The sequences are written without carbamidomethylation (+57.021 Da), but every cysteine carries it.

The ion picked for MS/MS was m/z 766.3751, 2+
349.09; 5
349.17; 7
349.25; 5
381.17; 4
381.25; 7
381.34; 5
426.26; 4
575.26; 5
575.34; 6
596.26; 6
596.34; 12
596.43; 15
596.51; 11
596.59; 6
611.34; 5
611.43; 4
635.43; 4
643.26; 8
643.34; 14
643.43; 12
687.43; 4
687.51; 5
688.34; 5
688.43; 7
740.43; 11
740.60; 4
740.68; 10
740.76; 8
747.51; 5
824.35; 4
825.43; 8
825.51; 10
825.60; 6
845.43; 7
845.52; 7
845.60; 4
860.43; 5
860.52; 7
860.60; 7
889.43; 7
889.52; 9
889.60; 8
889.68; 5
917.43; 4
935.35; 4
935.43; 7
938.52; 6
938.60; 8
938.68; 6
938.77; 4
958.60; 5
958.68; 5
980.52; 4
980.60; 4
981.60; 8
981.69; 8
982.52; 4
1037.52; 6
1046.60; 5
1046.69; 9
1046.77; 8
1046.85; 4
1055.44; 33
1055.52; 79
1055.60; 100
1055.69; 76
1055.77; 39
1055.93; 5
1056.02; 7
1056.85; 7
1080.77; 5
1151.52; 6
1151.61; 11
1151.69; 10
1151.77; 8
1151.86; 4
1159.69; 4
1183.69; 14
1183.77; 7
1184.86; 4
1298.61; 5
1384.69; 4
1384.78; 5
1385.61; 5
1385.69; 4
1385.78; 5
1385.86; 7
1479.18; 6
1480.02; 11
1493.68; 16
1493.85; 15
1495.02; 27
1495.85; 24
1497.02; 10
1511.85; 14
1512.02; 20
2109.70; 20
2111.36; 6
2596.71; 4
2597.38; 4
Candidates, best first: {"YGQKPISDFDFSK": "probable, 90%"}
Modified residues: none
Chemical formula: C71H102N16O22
Calculated mass: 1530.7355 Da
Precursor mass error: +0.1 ppm
Explained intensity: 20%
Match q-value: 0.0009
Protein: Putative tRNA (cytidine(34)-2'-O)-methyltransferase (TS59_0677, A0AAE2EJ41)
Stretches of unproven order: Y1-Q3, S7-D8, F9-D10
Fragment matches:
b3+	349.17
y3+	381.25
y5+	643.34
b6+	687.51
y6-H2O+	740.43
y7+	845.43
b8+	889.52
y8+	958.68
y9-H2O+	1037.52
y9+	1055.60
b10+	1151.61
y10+	1183.69
b11+	1298.61
b12+	1385.86

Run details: Organisms in this study: Mycoplasmoides genitalium G37 and Mycoplasma mycoides subsp. capri str. GM12. Sample conditions: strain: JCVI-Syn3A; material: membrane-enriched cell fraction; genotype: synthetic minimal genome; medium: SP4 medium with 3 mg/mL maltose; time: stationary phase; extract: trypsin/Lys-C digest, C18 cleanup. Proteins were digested with trypsin. The experiment used LTQ Orbitrap Velos Pro as its mass spectrometer. MS2 resolution: low (0.5 m/z tolerance).